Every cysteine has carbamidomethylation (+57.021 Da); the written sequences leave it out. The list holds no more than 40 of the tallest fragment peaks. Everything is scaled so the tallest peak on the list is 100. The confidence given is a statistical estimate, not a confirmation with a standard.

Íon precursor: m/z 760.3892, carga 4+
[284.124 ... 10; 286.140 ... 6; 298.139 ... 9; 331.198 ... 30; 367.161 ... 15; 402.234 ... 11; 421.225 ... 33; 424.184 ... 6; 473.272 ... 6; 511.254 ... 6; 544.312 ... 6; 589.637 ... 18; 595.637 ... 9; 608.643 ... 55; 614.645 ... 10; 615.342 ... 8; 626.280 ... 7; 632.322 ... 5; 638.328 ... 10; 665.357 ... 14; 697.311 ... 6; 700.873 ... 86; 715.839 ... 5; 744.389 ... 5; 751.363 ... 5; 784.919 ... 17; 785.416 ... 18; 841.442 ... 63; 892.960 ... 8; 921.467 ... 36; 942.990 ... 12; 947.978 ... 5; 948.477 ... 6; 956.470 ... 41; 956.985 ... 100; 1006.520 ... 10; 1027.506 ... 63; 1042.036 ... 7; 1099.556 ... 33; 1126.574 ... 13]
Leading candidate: RPVPPSEGNRPAAAPADTGAVADPEAAAAPSK
Probability correct: 90%
Theoretical neutral mass: 3037.5217 Da | Intensity explained: 83% | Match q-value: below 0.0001 | Protein: MJ0042 family finger-like domain protein (MXAN_5723, Q1D0G2) | Species: Myxococcus xanthus
Peak labels: {"y3": 331.198, "y4": 402.234, "y5": 473.272, "y6": 544.312, "y7": 615.342, "y8": 744.389, "y9": 841.442, "y9++": 421.225, "y10": 956.470, "y11": 1027.506, "y12": 1126.574, "b13++": 665.357, "b14++": 700.873, "b16++": 784.919, "b18++": 892.960, "b18+++": 595.637, "b19++": 921.467, "b19+++": 614.645, "b20++": 956.985, "b20+++": 638.328, "b21++": 1006.520, "b22++": 1042.036, "b23++": 1099.556, "b20-H2O++": 947.978, "b20-NH3++": 948.477, "int PAD": 284.124, "int VAD": 286.140, "int PEA": 298.139, "int PEAAAA": 511.254, "b16++ 13C": 785.416}

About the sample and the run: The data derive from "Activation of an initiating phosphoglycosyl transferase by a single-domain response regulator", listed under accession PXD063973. Organism: Myxococcus xanthus DK 1622. Recorded for this sample: strain: DK1622 background; material: cells. Proteolysis was carried out with trypsin. Instrument: Orbitrap Exploris 480; fragmentation: HCD.